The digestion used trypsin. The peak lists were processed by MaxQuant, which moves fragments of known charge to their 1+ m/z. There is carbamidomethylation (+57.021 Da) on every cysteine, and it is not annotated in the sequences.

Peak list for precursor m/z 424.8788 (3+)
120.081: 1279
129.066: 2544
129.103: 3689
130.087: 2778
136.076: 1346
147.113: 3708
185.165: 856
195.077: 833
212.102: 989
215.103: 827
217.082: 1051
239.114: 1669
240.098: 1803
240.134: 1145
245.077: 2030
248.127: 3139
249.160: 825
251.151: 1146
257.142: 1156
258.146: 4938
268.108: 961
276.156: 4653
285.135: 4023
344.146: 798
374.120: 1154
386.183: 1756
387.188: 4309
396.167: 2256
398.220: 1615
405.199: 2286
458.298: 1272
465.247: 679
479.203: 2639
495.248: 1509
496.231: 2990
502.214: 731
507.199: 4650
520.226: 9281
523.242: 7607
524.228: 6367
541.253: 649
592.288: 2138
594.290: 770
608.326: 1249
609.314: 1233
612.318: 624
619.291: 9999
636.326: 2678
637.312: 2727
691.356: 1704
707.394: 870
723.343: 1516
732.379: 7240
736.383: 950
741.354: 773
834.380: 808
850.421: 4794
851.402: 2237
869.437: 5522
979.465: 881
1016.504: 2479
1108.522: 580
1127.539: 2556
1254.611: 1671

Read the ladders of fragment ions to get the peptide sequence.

The 3+ precursor ion, m/z 424.8788, has neutral mass 1271.615 Da.

In the y series, reading runs from the C-terminus and begins at water plus a proton (19.018):
y1 147.113: +128.095 = K
y2 276.156: +129.043 = E
y3 405.199: +129.043 = E
y4 520.226: +115.027 = D
y5 619.291: +99.065 = V
y6 732.379: +113.088 = L/I
y7 869.437: +137.058 = H
y8 1016.504: +147.067 = F
From the final y ion to the whole peptide (MH+): 256.12 = possibly Q + Q

Putting the steps together: {256.12}FHLVDEEK. This is not a full sequence. L = Leu or Ile.

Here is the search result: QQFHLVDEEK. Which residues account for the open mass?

256.12 Da is QQ, whose residues add up to 256.117.
The peptide's calculated mass is 1271.615 Da.

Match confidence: 99%
Peak annotations:
  147.113 y1
  276.156 y2
  405.199 y3
  520.226 y4
  619.291 y5
  732.379 y6
  869.437 y7
  1016.504 y8
  541.253 b4
  129.103 y1-H2O
  130.087 y1-NH3
  258.146 y2-H2O
  387.188 y3-H2O
  502.214 y4-H2O
  1127.539 y9-NH3
  239.114 b2-H2O
  240.098 b2-NH3
  386.183 b3-H2O
  523.242 b4-H2O
  524.228 b4-NH3
  636.326 b5-H2O
  637.312 b5-NH3
  736.383 b6-NH3
  850.421 b7-H2O
  851.402 b7-NH3
  979.465 b8-H2O
  215.103 int(VD)
  217.082 int(DE-CO)
  245.077 int(DE)
  251.151 int(HL)
  257.142 int(FH-CO)
  285.135 int(FH)
  344.146 int(VDE)
  374.120 int(DEE)
  398.220 int(FHL)
  465.247 int(HLVD)
  120.081 imm(F)